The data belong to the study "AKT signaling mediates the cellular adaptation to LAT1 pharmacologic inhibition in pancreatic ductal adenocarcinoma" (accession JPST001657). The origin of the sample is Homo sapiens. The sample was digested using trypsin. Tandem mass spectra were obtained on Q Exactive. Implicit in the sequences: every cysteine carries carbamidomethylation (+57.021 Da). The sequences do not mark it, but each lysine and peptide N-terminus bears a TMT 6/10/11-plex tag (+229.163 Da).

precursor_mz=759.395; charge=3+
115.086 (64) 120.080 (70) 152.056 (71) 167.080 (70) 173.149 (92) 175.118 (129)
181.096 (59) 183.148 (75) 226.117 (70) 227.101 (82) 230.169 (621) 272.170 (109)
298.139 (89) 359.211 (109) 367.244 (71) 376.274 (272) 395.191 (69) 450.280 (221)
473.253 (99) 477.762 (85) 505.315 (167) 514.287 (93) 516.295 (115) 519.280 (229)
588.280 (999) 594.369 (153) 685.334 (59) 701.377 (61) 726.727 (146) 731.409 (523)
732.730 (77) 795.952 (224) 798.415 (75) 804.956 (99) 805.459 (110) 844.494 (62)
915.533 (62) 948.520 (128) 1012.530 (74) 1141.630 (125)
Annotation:
mz,ion
227.101,int. PE
230.169,cleaved tag
298.139,int. PEA
359.211,b1+
367.244,int. PLR
376.274,y1+
473.253,b2+
477.762,b6++
505.315,y2+
519.280,b7-H3PO4++
588.280,b3+
685.334,b4+
726.727,precursor-H3PO4+++
731.409,y4+
795.952,y12-H3PO4++
798.415,b5+
844.494,y5+
915.533,y6+
1141.630,y8+
Possible peptides:
1) ENDPLRT(ph)PEALPEEK [strong]
Formula: C90[13C]8H161N22[15N]2O35P
Calculated mass: 2275.1503 Da
Share of listed intensity explained: 67%
Bond coverage: 12 of 14
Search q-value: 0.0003
Source protein: Zinc finger C3H1 domain-containing protein (ZFC3H1, O60293)
Position in protein: 760-774
Measured neutral mass: 2275.163 Da
Stretches of unproven order: P8-E9, P12-E13